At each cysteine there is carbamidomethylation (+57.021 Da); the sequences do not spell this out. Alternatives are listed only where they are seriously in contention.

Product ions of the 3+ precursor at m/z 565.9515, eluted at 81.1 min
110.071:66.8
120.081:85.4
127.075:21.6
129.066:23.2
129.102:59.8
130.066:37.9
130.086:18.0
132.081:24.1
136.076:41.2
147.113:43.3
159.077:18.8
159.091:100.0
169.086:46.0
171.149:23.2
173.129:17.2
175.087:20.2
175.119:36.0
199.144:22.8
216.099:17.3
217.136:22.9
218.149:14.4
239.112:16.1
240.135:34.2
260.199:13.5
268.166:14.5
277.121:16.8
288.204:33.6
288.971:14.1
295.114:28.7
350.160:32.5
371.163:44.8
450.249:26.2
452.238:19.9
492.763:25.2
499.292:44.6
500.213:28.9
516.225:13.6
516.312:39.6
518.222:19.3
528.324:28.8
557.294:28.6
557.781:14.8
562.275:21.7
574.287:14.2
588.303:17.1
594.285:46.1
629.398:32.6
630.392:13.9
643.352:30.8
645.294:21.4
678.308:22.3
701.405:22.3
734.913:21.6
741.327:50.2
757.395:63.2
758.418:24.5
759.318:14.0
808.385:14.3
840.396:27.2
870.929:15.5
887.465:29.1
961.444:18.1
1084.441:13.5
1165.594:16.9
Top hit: (+26)-HWPFM(ox)VVNDAGRPK - 0.85
Modifications: an acetaldehyde adduct on the N-terminus and oxidation on M5
Cleavages seen: 8 of 13
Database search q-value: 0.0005
From protein: Heat shock cognate 71 kDa protein (Hspa8, P63017)
Protein positions: 89-102
Taxon: Mus musculus
Residues whose order the peaks leave open: H1-W2, P3-F4, A10-P13
Identified fragments: Imm-H = 110.07, Imm-F = 120.08, y(1)-H2O = 129.10, y(1)-NH3 = 130.09, y(1) = 147.11, Imm-W = 159.09, b(2) = 350.16, b(5)++ = 371.16, y(5) = 528.32, b(4) = 594.29, y(6) = 643.35, b(5) = 741.33, y(7) = 757.40, b(6) = 840.40

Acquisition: In terms of species, the sample is from Mus musculus. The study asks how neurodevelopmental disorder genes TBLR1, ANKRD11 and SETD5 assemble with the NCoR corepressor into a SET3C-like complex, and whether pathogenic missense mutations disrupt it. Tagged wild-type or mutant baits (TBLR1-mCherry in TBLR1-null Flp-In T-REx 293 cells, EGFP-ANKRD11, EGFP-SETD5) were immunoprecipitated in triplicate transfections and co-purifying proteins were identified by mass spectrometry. Sample conditions: strain: Flp-In T-REx 293; material: cells; genotype: TBLR1 knockout; treatment: bait: wild-type TBLR1-mCherry. The sample was digested using trypsin. MS2 fragmentation method: HCD.